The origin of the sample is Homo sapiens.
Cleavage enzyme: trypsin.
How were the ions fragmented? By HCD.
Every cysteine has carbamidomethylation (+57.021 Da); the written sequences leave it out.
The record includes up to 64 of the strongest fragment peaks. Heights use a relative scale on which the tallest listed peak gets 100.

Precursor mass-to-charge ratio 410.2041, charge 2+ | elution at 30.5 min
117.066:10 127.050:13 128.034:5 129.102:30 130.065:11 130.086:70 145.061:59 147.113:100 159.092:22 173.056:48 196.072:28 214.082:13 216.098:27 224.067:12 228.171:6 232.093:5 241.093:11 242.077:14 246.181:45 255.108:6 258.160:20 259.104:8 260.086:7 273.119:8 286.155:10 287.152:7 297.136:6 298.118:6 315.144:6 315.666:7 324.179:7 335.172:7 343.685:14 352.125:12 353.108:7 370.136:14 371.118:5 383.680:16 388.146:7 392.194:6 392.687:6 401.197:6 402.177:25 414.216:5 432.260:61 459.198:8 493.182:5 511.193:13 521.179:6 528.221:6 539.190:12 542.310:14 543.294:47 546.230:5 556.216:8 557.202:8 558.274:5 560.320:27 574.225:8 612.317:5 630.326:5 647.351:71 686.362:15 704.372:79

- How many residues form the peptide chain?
  Length: 7 residues.

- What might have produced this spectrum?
  N(deam)GSQWVK
Confidence: firm, 99%

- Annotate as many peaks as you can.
  147.113 (y1), 704.372 (y6), 647.351 (y5), 130.086 (y1-NH3), 432.260 (y3), 145.061 (a2), 173.056 (b2), 543.294 (y4-NH3), 246.181 (y2), 129.102 (y1-H2O), 216.098 (int SQ), 560.320 (y4), 402.177 (int SQW), 159.092 (immonium W), 258.160 (int WV-CO), 686.362 (y6-H2O), 343.685 (y6-H2O++), 242.077 (b3-H2O), 542.310 (y4-H2O), 370.136 (b4-H2O), 286.155 (int WV), 574.225 (b5), 556.216 (b5-H2O), 459.198 (int GSQW), 557.202 (b5-NH3), 273.119 (int GSQ), 315.666 (y5-NH3++), 324.179 (y5++), 388.146 (b4), 260.086 (b3), 287.152 (int QW-CO), 315.144 (int QW), 255.108 (int GSQ-H2O), 401.197 (prec-H2O++), 228.171 (y2-H2O), 414.216 (int QWV), 546.230 (a5), 232.093 (a3), 371.118 (b4-NH3), 630.326 (y5-NH3)

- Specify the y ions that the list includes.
  y1, y2, y3, y4, y5 and y6.

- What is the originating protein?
  Actin-related protein 2/3 complex subunit 1A (ARPC1A, Q92747), residues 38 to 44.

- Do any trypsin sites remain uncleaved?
  There are none.